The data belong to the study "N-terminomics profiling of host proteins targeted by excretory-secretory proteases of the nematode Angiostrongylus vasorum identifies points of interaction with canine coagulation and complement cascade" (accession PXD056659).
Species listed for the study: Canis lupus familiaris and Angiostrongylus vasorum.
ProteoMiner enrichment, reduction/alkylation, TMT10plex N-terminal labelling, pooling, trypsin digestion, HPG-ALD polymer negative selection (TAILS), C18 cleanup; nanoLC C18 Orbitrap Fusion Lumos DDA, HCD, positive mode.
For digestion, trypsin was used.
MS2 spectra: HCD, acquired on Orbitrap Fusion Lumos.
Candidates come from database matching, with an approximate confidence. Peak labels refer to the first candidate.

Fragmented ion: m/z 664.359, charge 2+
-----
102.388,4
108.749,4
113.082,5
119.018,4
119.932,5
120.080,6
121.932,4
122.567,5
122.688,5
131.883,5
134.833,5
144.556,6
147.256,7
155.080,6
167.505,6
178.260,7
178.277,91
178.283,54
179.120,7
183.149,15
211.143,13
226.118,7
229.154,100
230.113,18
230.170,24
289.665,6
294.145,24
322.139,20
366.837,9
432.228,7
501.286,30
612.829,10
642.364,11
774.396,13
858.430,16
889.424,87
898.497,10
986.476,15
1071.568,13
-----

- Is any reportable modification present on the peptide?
  Yes. Reportable: a TMT 6/10/11-plex tag on the N-terminus.

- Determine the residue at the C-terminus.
  L/I, leucine or isoleucine.

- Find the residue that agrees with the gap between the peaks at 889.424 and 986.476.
  The interval measures 97.052 and matches proline (P), residue mass 97.053.

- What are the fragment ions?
  229.154 y2; 889.424 b6; 501.286 b3; 230.170 whole tag; 986.476 b7; 774.396 b5; 211.143 y2-H2O

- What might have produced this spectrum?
  1. [+229.1629]-GVDWSDPLPL	99%

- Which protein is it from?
  Complement component 4 binding protein alpha (LOC100855476, A0A8C0YYV5, Canis lupus), residues 166 to 175; the same sequence is also encoded elsewhere (other genes: 2).

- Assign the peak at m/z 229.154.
  At m/z 229.154: y2, corresponding to the last 2 residues (PL), charge 1+.

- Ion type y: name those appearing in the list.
  y2.

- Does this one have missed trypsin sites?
  No site was missed.